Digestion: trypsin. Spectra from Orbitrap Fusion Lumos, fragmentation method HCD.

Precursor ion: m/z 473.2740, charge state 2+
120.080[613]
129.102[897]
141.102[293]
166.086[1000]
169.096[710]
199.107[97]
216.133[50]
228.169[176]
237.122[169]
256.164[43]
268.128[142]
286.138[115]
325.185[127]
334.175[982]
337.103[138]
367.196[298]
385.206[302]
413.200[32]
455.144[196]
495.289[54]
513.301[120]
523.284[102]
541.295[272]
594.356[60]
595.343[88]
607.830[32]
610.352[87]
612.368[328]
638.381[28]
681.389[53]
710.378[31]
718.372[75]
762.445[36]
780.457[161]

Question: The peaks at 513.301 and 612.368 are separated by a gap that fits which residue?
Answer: The gap comes to 99.067. The residue that fits is valine (V), residue mass 99.068.

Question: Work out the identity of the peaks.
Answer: 166.086 = y1+, 237.122 = y2+, 334.175 = y3+, 718.372 = y7+, 228.169 = b2+, 513.301 = b5+, 612.368 = b6+, 780.457 = b8+, 495.289 = b5-H2O+, 594.356 = b6-H2O+, 595.343 = b6-NH3+, 762.445 = b8-H2O+, 141.102 = internal-PA-CO, 169.096 = internal-PA, 199.107 = internal-PT, 268.128 = internal-PTS-H2O, 286.138 = internal-PTS, 385.206 = internal-PTSV, 120.080 = immonium F

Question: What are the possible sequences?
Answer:
#1 VKPTSVPAF 0.99